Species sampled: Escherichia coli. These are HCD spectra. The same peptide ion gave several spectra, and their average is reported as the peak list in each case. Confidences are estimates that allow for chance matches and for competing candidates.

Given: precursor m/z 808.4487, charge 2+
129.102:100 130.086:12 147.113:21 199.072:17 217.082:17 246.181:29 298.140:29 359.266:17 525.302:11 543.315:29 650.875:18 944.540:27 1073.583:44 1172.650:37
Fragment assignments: y1-H2O+ at 129.102, y10+ at 1073.583, y11+ at 1172.650, y2+ at 246.181, b5+ at 543.315, b3-H2O+ at 298.140, y9+ at 944.540, y1+ at 147.113, y12++ at 650.875, b2-H2O+ at 199.072, y3+ at 359.266, b2+ at 217.082, y1-NH3+ at 130.086, b5-H2O+ at 525.302
Suggested sequence: DTVKVEGNVSEVLVK [firm, 99%]
Formula: C70H122N18O25; Theoretical neutral mass: 1614.8829 Da; Cleavages seen: 8 of 14; Source protein: Multicopper oxidase CueO (cueO, P36649); Position in protein: 471-485; Species: Escherichia coli; Order taken from the database: D1-T2, G7-V12